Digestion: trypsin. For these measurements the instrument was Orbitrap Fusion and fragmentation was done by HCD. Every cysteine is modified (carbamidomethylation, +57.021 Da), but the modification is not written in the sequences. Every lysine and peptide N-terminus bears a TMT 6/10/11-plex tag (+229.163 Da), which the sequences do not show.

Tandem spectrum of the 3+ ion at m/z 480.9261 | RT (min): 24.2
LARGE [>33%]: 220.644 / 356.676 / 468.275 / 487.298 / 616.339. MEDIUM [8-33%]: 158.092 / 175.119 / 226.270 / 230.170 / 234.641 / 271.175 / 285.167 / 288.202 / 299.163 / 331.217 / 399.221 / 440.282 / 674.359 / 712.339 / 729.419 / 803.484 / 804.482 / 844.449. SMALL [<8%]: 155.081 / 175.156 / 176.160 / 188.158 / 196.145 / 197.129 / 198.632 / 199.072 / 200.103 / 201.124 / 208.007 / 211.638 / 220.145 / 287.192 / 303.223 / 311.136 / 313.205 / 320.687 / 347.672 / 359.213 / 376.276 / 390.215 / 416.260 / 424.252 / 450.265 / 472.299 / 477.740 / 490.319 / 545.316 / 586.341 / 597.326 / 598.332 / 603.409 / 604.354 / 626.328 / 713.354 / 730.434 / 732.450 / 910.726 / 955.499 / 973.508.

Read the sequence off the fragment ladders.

A precursor at m/z 480.9261 with charge 3+ means a neutral mass of 1439.756 Da.

y series, C-terminal end first, starting from the mass of water plus a proton (19.018):
y1 175.119: +156.101 = R
y2 288.202: +113.083 = L/I
y3 416.260: +128.058 = Q
y4 487.298: +71.038 = A
y5 616.339: +129.041 = E
y6 729.419: +113.080 = L/I
y7 844.449: +115.030 = D
Remaining mass between the last y ion and MH+: 596.31 = unidentified residues

b series | from N-terminus | start H+ (1.007):
b1 331.217: +330.210 = T with the terminal +229.16
b2 468.275: +137.058 = H
b4 712.339: +244.064 = a gap that could be D + E

Across the two ladders, b 468.275 to the complement of y 844.449: 129.05 = E

Match: THEDIEAQIR, calculated mass 1439.757 Da. These steps cannot tell L from I.

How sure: 99%
Peak assignments:
y1-NH3: 158.092
y1: 175.119
int AQ: 200.103
tag ion: 230.170
b2^2: 234.641
y2-NH3: 271.175
y2: 288.202
b3^2: 299.163
a1: 303.223
b1: 331.217
b4-H2O^2: 347.672
b4^2: 356.676
y3: 416.260
a2: 440.282
b2-H2O: 450.265
b2: 468.275
b6^2: 477.740
y4: 487.298
y5-H2O: 598.332
y5: 616.339
b4: 712.339
y6: 729.419
y7: 844.449